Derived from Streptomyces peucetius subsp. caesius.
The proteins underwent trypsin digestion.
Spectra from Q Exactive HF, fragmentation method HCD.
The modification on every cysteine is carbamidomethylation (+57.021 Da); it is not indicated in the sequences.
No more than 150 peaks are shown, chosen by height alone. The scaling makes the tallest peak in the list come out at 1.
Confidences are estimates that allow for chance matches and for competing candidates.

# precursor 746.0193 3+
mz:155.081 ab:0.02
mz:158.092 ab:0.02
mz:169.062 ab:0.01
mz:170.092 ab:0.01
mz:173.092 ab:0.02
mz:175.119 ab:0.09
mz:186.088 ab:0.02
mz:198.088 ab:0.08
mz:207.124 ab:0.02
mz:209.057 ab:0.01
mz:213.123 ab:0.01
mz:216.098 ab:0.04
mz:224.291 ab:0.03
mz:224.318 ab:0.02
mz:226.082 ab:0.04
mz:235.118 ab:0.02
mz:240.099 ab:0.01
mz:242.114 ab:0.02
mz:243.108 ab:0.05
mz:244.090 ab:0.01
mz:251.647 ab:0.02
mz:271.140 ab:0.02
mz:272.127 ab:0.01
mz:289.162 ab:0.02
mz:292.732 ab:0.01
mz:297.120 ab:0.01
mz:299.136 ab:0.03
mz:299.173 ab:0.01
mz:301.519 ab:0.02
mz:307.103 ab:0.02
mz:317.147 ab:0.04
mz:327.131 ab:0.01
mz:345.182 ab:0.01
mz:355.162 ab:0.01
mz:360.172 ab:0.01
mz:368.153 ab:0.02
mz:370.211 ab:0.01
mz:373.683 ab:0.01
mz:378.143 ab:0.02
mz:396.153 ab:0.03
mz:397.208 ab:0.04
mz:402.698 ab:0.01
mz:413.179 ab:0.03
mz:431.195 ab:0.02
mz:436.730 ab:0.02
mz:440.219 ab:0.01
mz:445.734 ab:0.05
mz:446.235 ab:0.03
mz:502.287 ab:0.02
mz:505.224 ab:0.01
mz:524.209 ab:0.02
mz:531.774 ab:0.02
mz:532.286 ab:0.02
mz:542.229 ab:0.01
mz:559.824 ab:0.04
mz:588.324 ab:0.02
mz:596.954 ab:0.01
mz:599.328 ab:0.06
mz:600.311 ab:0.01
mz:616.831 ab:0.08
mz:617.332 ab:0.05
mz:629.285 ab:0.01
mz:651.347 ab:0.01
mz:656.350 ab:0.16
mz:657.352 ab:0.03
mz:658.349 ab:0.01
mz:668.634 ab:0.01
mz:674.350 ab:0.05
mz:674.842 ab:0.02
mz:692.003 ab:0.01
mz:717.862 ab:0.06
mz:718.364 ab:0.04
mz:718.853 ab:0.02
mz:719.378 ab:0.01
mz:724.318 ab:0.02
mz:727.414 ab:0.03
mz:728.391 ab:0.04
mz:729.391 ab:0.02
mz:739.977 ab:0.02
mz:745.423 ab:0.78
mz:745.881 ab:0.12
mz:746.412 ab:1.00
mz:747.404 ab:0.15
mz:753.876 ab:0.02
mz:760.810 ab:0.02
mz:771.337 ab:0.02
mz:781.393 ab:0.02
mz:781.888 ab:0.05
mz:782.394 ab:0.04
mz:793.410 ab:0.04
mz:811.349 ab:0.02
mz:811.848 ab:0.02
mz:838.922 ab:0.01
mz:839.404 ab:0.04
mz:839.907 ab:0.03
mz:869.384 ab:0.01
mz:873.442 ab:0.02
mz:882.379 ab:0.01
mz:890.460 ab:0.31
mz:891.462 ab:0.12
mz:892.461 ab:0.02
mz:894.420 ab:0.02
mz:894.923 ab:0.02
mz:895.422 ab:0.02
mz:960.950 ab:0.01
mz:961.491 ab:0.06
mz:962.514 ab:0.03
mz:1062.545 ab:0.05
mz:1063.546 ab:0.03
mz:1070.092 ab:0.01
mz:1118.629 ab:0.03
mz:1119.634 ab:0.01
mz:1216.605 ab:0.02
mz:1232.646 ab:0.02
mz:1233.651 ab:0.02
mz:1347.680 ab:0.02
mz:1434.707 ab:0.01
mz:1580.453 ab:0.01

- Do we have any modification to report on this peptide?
  Yes, it has deamidation on N11.

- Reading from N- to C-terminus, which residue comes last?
  Arginine, R.

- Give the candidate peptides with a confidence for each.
  - GSATNQDGASN(+0.98)GLTAPHGPAQQR, very high

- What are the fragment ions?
  155.08,int GP
158.09,y(1)-NH3
173.09,int AT
175.12,y(1)
198.09,b(3)-H2O
207.12,int PH-CO
216.10,b(3)
235.12,int PH
243.11,int NQ
299.14,b(4)-H2O
317.15,b(4)
397.21,y(7)²⁺
413.18,b(5)-H2O
431.20,b(5)
445.73,y(8)²⁺
446.24,y(8)²⁺+i
531.77,y(10)²⁺
542.23,b(6)-NH3
588.32,y(11)²⁺
599.33,y(5)
616.83,y(12)²⁺
617.33,y(12)²⁺+i
656.35,y(6)
657.35,y(6)+i
658.35,y(6)+2i
674.35,y(13)²⁺
717.86,y(14)²⁺
718.36,y(14)²⁺+i
781.89,y(16)²⁺
782.39,y(16)²⁺+i
793.41,y(7)
839.40,y(17)²⁺
839.91,y(17)²⁺+i
873.44,y(8)-NH3
890.46,y(8)
891.46,y(8)+i
892.46,y(8)+2i
894.42,y(18)-H2O²⁺
894.92,y(18)-NH3²⁺
895.42,y(18)-NH3²⁺+i
961.49,y(9)
1062.55,y(10)
1063.55,y(10)+i
1232.65,y(12)
1233.65,y(12)+i
1347.68,y(13)
1434.71,y(14)

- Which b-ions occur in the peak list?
  b3, b4 and b5.